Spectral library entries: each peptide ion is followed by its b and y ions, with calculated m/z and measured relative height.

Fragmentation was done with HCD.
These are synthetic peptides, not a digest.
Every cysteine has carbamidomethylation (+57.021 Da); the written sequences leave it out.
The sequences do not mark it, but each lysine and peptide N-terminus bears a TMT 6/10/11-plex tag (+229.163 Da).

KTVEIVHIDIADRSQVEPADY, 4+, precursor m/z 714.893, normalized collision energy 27
mz[182.081]=12 y1
mz[297.108]=12 y2
mz[422.604]=6 b7+++
mz[465.198]=30 y4
mz[498.641]=15 b9+++
mz[536.336]=3 b10+++
mz[564.873]=12 b6++
mz[633.403]=15 b7++
mz[689.945]=6 b8++
mz[722.088]=15 b15+++
mz[747.458]=3 b9++
mz[755.111]=21 b16+++
mz[798.125]=100 b17+++
mz[830.476]=6 b18+++
mz[854.155]=15 b19+++
mz[892.497]=21 b20+++

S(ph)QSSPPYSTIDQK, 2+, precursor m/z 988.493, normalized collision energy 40
mz[376.276]=52 y1
mz[397.169]=18 b1
mz[504.334]=100 y2
mz[525.227]=1 b2
mz[590.824]=2 y8++
mz[619.361]=34 y3
mz[639.351]=12 y9++
mz[732.445]=12 y4
mz[833.493]=9 y5
mz[920.525]=13 y6
mz[1083.588]=5 y7
mz[1180.641]=13 y8
mz[1277.694]=21 y9
mz[1364.726]=2 y10
mz[1451.758]=1 y11

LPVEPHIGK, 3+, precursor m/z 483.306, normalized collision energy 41
mz[342.224]=14 y4++
mz[343.254]=76 b1
mz[376.276]=12 y1
mz[390.750]=5 y5++
mz[433.297]=100 y2
mz[440.307]=13 b2
mz[451.768]=3 b6++
mz[539.375]=41 b3
mz[546.381]=65 y3
mz[668.418]=64 b4
mz[683.440]=8 y4
mz[765.471]=6 b5
mz[780.493]=5 y5

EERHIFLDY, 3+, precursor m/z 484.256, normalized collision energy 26
mz[182.081]=16 y1
mz[297.108]=9 y2
mz[391.211]=5 b4++
mz[447.753]=15 b5++
mz[521.288]=38 b6++
mz[577.830]=30 b7++
mz[635.343]=100 b8++
mz[644.357]=3 b3

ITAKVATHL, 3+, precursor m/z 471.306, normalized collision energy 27
mz[132.102]=3 y1
mz[269.161]=17 y2
mz[343.254]=1 b1
mz[370.208]=4 y3
mz[436.802]=6 b4++
mz[441.246]=1 y4
mz[486.336]=10 b5++
mz[521.855]=27 b6++
mz[535.332]=2 y8++
mz[572.379]=100 b7++
mz[640.908]=10 b8++

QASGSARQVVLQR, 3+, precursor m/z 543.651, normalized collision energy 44
mz[175.119]=100 y1
mz[303.178]=16 y2
mz[358.229]=33 b1
mz[416.262]=27 y3
mz[429.266]=19 b2
mz[444.248]=27 b7++
mz[449.783]=2 y7++
mz[485.301]=5 y8++
mz[508.278]=32 b8++
mz[515.330]=36 y4
mz[516.298]=14 b3
mz[528.817]=2 y9++
mz[557.328]=11 y10++
mz[557.812]=45 b9++
mz[573.319]=21 b4
mz[600.844]=5 y11++
mz[607.346]=40 b10++
mz[614.398]=24 y5
mz[636.363]=12 y12++
mz[660.351]=25 b5
mz[663.888]=13 b11++
mz[727.917]=12 b12++
mz[731.389]=12 b6
mz[742.457]=20 y6
mz[1114.617]=1 b9
mz[1213.685]=1 b10
mz[1271.718]=2 y12

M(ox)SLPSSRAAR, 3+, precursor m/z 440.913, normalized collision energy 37
mz[175.119]=54 y1
mz[237.151]=5 y4++
mz[246.156]=7 y2
mz[280.667]=14 y5++
mz[317.193]=26 y3
mz[324.183]=2 y6++
mz[372.709]=39 y7++
mz[377.206]=9 b1
mz[429.251]=100 y8++
mz[464.238]=33 b2
mz[472.767]=73 y9++
mz[502.773]=2 b7++
mz[538.292]=2 b8++
mz[560.326]=3 y5
mz[577.322]=12 b3
mz[647.358]=6 y6
mz[744.411]=24 y7
mz[944.527]=4 y9

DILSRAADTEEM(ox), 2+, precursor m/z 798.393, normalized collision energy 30
mz[166.053]=12 y1
mz[295.096]=4 y2
mz[345.197]=25 b1
mz[443.271]=3 b6++
mz[458.281]=8 b2
mz[478.790]=4 b7++
mz[525.186]=1 y4
mz[536.303]=100 b8++
mz[571.365]=8 b3
mz[586.827]=4 b9++
mz[651.349]=26 b10++
mz[715.870]=55 b11++
mz[814.498]=2 b5
mz[956.573]=1 b7
mz[1025.420]=1 y9
mz[1071.600]=3 b8
mz[1138.505]=1 y10
mz[1251.589]=3 y11
mz[1301.690]=2 b10
mz[1430.732]=2 b11